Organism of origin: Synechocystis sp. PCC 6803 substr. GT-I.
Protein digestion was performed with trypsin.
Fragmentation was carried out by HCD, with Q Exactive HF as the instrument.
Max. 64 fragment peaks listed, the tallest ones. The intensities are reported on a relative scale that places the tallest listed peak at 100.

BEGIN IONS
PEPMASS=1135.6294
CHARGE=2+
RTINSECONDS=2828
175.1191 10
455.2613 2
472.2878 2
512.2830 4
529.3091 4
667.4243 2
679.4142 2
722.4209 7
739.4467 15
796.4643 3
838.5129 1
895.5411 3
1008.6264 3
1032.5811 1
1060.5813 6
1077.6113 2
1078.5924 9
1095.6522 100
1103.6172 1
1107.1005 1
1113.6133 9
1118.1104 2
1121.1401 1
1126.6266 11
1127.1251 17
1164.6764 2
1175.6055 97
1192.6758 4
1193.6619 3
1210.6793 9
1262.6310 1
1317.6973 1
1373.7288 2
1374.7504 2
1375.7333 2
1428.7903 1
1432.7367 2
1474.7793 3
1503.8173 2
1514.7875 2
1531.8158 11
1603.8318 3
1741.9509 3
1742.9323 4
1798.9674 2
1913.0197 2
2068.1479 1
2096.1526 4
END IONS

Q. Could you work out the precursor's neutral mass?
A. It comes to 2269.244 Da, via (m/z − 1.00728) × 2.

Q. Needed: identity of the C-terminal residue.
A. Arginine, i.e. R.

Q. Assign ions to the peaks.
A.
| m/z | ion |
|---|---|
| 1095.6522 | y11 |
| 1175.6055 | b10 |
| 1127.1251 | prec-NH3^2 |
| 739.4467 | y7 |
| 1531.8158 | b14 |
| 1126.6266 | prec-H2O^2 |
| 175.1191 | y1 |
| 1210.6793 | y12 |
| 722.4209 | y7-NH3 |
| 1060.5813 | b9 |
| 529.3091 | y5 |
| 1192.6758 | y12-H2O |
| 512.2830 | y5-NH3 |
| 2096.1526 | b20 |
| 1741.9509 | b16 |
| 1474.7793 | y14 |
| 1193.6619 | y12-NH3 |
| 1603.8318 | y15 |
| 895.5411 | y9 |
| 796.4643 | b7 |
| 1008.6264 | y10 |
| 1373.7288 | y13 |
| 667.4243 | b6 |
| 1432.7367 | b13 |
| 1798.9674 | b17 |
| 455.2613 | y4-NH3 |
| 1503.8173 | a14 |
| 1913.0197 | y18-NH3 |
| 472.2878 | y4 |
| 1375.7333 | b12 |
| 1514.7875 | b14-NH3 |
| 838.5129 | y8 |
| 2068.1479 | a20 |
| 1262.6310 | b11 |
| 1032.5811 | a9 |

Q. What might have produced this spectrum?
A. VLQGLRETYN[+0.9840]SLGVPIGPTVR [very strong]